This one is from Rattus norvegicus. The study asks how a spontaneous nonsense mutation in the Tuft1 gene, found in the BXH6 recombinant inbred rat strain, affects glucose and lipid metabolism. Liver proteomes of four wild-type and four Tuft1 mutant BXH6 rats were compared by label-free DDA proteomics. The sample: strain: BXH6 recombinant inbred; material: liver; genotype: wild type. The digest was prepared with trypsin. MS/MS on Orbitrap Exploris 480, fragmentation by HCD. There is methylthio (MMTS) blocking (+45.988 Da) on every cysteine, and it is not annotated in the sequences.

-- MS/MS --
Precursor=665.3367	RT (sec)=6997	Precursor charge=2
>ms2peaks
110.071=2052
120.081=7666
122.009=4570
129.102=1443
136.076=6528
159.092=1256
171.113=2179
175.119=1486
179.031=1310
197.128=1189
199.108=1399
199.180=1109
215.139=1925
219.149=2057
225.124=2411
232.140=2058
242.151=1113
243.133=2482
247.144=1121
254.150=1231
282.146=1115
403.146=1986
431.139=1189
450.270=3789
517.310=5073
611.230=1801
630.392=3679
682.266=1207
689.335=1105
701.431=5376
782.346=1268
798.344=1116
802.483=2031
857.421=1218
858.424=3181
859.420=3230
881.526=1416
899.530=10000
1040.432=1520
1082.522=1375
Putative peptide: (pyro)-QLGCPTAITAIGR - 99%
Molecular formula: C56H96N16O17S2 | Theoretical neutral mass: 1328.6581 Da | Precursor mass error: +0.6 ppm | Share of listed intensity explained: 54% | Bonds covered: 9 of 12 | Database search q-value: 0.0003 | Protein match: Scavenger receptor cysteine-rich type 1 protein M130 (Cd163, A0A0G2JVY2) | Protein positions: 305-317 | Measured neutral mass: 1328.659 Da | Order not shown by the fragments: Q1-L2, T9-I11
Peak labels: int(LG) = 171.113, y1 = 175.119, a2 = 197.128, int(PT) = 199.108, int(IT) = 215.139, b2 = 225.124, y2 = 232.140, int(AIG) = 242.151, a3 = 254.150, b3 = 282.146, a4 = 403.146, b4 = 431.139, y9^2 = 450.270, y5 = 517.310, b6-H2O = 611.230, y6 = 630.392, b7-H2O = 682.266, y7 = 701.431, y8 = 802.483, y9-H2O = 881.526, y9 = 899.530